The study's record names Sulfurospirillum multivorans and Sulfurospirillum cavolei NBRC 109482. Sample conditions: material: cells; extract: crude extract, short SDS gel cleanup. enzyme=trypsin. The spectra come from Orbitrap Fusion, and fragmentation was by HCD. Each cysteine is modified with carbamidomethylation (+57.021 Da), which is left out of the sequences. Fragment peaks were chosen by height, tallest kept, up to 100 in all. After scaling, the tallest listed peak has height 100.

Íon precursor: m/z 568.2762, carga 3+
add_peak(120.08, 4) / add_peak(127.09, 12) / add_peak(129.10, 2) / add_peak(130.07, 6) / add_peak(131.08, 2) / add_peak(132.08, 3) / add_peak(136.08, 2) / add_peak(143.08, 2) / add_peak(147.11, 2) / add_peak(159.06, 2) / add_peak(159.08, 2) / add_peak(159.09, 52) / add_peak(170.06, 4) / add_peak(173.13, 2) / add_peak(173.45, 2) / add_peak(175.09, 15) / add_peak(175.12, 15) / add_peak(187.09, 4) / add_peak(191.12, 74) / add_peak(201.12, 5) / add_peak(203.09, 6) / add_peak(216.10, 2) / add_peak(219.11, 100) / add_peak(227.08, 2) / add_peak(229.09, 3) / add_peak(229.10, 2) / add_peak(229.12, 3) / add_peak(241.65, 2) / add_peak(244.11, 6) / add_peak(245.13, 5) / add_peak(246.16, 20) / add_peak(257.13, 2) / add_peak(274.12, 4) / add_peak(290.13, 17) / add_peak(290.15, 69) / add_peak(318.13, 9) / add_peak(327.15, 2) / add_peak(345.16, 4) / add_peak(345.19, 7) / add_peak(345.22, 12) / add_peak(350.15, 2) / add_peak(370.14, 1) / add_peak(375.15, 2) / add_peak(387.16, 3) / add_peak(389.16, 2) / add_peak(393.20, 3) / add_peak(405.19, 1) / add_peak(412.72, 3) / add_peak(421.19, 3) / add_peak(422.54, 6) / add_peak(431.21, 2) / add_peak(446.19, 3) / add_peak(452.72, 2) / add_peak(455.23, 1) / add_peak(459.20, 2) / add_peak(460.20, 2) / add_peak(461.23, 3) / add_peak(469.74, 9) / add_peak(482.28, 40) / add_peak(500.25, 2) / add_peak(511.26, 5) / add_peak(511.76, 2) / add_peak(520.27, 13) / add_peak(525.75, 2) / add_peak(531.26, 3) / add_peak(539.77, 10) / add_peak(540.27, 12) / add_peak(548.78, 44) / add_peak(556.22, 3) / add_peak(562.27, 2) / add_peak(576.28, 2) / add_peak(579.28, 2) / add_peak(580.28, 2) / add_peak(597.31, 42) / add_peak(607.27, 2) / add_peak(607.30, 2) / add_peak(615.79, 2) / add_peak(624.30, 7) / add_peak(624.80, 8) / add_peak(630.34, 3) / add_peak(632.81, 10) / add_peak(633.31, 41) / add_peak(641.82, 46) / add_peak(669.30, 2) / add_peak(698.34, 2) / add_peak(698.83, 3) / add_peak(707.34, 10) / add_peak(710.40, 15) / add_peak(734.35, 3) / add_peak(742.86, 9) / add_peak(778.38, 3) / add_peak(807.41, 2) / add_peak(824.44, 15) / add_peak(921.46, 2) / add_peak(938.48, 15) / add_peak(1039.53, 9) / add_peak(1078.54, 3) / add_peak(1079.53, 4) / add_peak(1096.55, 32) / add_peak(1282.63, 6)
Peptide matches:
#1 FAAMWGTNNIDHVAR, probability 0.99
Mods: none; Bonds covered: 14 of 14; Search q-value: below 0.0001
Matched peaks:
175.12  y1
246.16  y2
345.22  y3
482.28  y4
241.65  y4(2+)
597.31  y5
710.40  y6
824.44  y7
412.72  y7(2+)
938.48  y8
469.74  y8(2+)
1039.53  y9
520.27  y9(2+)
1096.55  y10
548.78  y10(2+)
1282.63  y11
641.82  y11(2+)
707.34  y12(2+)
742.86  y13(2+)
778.38  y14(2+)
219.11  b2
290.15  b3
421.19  b4
607.27  b5
580.28  y5-NH3
807.41  y7-NH3
921.46  y8-NH3
461.23  y8-NH3(2+)
511.26  y9-H2O(2+)
511.76  y9-NH3(2+)
1078.54  y10-H2O
1079.53  y10-NH3
539.77  y10-H2O(2+)
540.27  y10-NH3(2+)
632.81  y11-H2O(2+)
633.31  y11-NH3(2+)
698.34  y12-H2O(2+)
698.83  y12-NH3(2+)
734.35  y13-NH3(2+)
191.12  a2
393.20  a4
579.28  a5
562.27  precursor-H2O(3+)
131.08  internal GT-CO
143.08  internal AA
159.08  internal GT
175.09  internal AM-CO
201.12  internal ID-CO
203.09  internal AM
216.10  internal TN
229.09  internal NN
229.12  internal ID
244.11  internal WG
274.12  internal AAM
290.13  internal MW-CO
318.13  internal MW
327.15  internal WGT-H2O
345.16  internal WGT
375.15  internal MWG
387.16  internal GTNN
389.16  internal AMW
446.19  internal AMWG
459.20  internal WGTN
460.20  internal AAMW
120.08  immonium F
159.09  immonium W